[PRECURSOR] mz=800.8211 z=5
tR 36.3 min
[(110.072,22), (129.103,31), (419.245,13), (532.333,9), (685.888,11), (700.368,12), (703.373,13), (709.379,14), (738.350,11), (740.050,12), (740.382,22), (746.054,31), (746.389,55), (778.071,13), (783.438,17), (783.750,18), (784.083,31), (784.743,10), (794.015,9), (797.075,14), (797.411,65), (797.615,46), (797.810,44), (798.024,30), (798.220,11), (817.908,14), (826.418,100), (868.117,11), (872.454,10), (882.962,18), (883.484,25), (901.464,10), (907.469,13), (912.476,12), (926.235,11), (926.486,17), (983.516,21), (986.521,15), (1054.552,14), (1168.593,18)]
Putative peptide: EGISKVWDNEKIVIPFDHQIPADSINAAENHILMR (90%)
Mods: none | Molecular formula: C178H279N49O54S | Precursor error: +9.5 ppm | Share of listed intensity explained: 66% | From protein: 3-isopropylmalate dehydratase large subunit (leuC, Q6LY44) | Location: 49-83 | Taxon: Methanococcus maripaludis | Observed mass: 3999.069 Da
Peak labels: y3 (419.25); y4 (532.33); y6 (783.44); y7 (912.48); y8 (983.52); y9 (1054.55); y10 (1168.59); y15++ (826.42); y16++ (882.96); b12++ (700.37); b18+++ (703.37); b19+++ (746.05); b20+++ (783.75); y15-NH3++ (817.91); parent-NH3^5 (797.41); immonium H (110.07); b19+++ isotope (746.39); b20+++ isotope (784.08); parent-NH3^5 isotope (797.62); parent-NH3^5 2nd isotope (797.81)

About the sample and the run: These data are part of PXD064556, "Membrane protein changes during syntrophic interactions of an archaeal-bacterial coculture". The study covers Nitratidesulfovibrio vulgaris str. Hildenborough and Methanococcus maripaludis S2. The enzyme used for digestion was trypsin. MS/MS on Orbitrap Exploris 480, fragmentation by HCD.